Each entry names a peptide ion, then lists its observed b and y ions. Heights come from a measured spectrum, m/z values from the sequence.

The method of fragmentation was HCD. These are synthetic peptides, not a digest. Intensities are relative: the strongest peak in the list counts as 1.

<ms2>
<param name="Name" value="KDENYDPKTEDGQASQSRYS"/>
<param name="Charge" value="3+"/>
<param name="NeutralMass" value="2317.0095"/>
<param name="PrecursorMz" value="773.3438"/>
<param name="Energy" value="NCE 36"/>
<mz>106.050 244.129 269.113 373.172 383.156 487.215 512.246 546.254 610.775 640.305 650.278 668.289 727.337 728.837 760.829 765.305 777.363 796.347 798.374 862.358 926.433 973.430 983.454 990.453 1037.951 1095.464 1098.481 1227.524 1328.571</mz>
<intensity>0.02 0.14 0.03 0.12 0.01 0.06 0.23 0.04 0.06 0.18 0.12 0.08 0.50 0.11 0.03 1.00 0.78 0.03 0.51 0.03 0.08 0.02 0.37 0.04 0.03 0.05 0.18 0.12 0.17</intensity>
<ion>"y1" "b2" "y2" "b3" "b6²⁺" "b4" "y4" "b9²⁺" "b10²⁺" "y5" "b5" "b11²⁺" "y6" "y13²⁺" "b13²⁺" "b6" "y14²⁺" "b14²⁺" "y7" "b7" "y8" "y17²⁺" "y9" "b8" "y18²⁺" "y19²⁺" "y10" "y11" "y12"</ion>
</ms2>

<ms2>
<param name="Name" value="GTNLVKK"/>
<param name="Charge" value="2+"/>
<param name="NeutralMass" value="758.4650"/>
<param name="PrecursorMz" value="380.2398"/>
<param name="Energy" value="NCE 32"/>
<mz>147.113 159.076 273.119 275.208 301.205 351.729 374.276 386.203 487.360 601.403 613.367</mz>
<intensity>0.69 0.42 0.25 1.00 0.12 0.14 0.45 0.11 0.56 0.75 0.05</intensity>
<ion>"y1" "b2" "b3" "y2" "y5²⁺" "y6²⁺" "y3" "b4" "y4" "y5" "b6"</ion>
</ms2>

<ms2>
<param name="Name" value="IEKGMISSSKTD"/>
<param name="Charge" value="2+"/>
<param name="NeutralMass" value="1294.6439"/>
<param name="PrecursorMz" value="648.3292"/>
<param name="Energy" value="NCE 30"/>
<mz>235.092 243.134 363.187 371.229 428.250 450.219 527.266 531.287 537.251 559.291 581.810 591.787 624.284 672.375 737.368 759.407 868.408 925.430 933.471 1053.525 1061.566</mz>
<intensity>0.40 0.38 0.20 0.07 0.10 0.11 1.00 0.07 0.14 0.21 0.33 0.33 0.55 0.29 0.24 0.07 0.09 0.74 0.11 0.36 0.14</intensity>
<ion>"y2" "b2" "y3" "b3" "b4" "y4" "y10²⁺" "b10²⁺" "y5" "b5" "b11²⁺" "y11²⁺" "y6" "b6" "y7" "b7" "y8" "y9" "b9" "y10" "b10"</ion>
</ms2>

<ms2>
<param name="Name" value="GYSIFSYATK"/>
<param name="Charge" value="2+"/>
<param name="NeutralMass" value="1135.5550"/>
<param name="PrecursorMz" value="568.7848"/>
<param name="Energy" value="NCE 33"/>
<mz>147.113 221.092 248.160 308.124 319.198 358.684 482.261 569.293 716.361 829.445 916.477</mz>
<intensity>0.12 0.39 0.20 0.33 0.20 0.03 0.16 0.35 1.00 0.22 0.54</intensity>
<ion>"y1" "b2" "y2" "b3" "y3" "y6²⁺" "y4" "y5" "y6" "y7" "y8"</ion>
</ms2>